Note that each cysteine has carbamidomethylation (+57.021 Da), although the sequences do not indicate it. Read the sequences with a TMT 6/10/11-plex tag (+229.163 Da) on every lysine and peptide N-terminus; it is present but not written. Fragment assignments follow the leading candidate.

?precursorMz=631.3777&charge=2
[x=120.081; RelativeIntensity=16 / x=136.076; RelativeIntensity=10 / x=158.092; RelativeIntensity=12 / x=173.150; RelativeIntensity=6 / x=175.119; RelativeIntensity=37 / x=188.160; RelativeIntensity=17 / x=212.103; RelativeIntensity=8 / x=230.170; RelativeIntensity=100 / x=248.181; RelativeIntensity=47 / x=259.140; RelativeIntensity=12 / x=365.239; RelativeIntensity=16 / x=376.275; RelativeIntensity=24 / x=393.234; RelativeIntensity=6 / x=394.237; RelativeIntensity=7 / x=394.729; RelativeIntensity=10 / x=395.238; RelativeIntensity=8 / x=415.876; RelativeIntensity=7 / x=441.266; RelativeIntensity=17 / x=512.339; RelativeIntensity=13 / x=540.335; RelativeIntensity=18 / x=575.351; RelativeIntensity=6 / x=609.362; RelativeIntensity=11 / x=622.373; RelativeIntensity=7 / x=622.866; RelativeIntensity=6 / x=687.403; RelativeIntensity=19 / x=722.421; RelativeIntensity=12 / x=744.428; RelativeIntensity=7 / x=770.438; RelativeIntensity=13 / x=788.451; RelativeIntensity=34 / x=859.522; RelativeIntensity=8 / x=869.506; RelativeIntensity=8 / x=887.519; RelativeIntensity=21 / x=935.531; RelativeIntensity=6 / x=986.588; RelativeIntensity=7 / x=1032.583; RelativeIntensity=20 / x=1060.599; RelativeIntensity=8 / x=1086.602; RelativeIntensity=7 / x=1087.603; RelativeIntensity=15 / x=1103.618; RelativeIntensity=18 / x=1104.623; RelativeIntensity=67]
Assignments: y1 = 175.12, y5 = 575.35, y6 = 722.42, y8 = 935.53, b2 = 441.27, b3 = 540.34, b4 = 687.40, b5 = 788.45, b6 = 887.52, b7 = 986.59, y1-17 = 158.09, y2-17 = 259.14, b5-18 = 770.44, b6-18 = 869.51, a3 = 512.34, a6 = 859.52, p-18^2 = 622.37, p-17^2 = 622.87, immonium F = 120.08, cleaved tag = 230.17
Peptide call: PNVFTVVTR
Estimated confidence: 99%
Could also be: nothing close
Modifications: only the fixed ones
Formula: C55[13C]4H97N14[15N]O15
Calculated monoisotopic mass: 1260.7393 Da
Matched intensity: 54%
Bond coverage: 8 of 8
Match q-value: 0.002
Protein match: Filamin-B (FLNB, O75369)

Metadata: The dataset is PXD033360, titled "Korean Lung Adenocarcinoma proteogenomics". The sample comes from Homo sapiens. Cleavage enzyme: trypsin. Acquisition: HCD on Q Exactive.